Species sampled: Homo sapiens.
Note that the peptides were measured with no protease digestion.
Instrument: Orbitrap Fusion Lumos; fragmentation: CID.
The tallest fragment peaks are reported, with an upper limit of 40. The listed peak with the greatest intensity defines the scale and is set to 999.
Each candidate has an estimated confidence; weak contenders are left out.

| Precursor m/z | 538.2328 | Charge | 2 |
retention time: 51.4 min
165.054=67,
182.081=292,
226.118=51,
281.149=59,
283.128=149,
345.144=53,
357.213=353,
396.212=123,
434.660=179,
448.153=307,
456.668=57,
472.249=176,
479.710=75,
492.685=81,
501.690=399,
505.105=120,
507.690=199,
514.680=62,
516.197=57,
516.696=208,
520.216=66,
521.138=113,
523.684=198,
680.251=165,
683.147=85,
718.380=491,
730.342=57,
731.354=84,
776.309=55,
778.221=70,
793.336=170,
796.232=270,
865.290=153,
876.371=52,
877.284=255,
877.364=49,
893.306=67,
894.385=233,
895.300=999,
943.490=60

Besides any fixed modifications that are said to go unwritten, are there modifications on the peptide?
No, none to report.

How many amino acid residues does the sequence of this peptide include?
The peptide is 9 residues long.

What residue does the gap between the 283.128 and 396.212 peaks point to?
The observed gap, 113.084, agrees with the residue mass of leucine or isoleucine (L/I), 113.084.

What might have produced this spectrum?
ESEYGNITY
Assignment confidence: 99%
Also possible: none found

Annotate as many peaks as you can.
182.081,y1+
283.128,y2+
396.212,y3+
680.251,b6+
730.342,y6+
776.309,b7-NH3+
793.336,b7+
876.371,b8-H2O+
877.364,b8-NH3+
894.385,b8+

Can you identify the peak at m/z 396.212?
The peak at m/z 396.212 is y3+: the last 3 residues (ITY), charge 1+.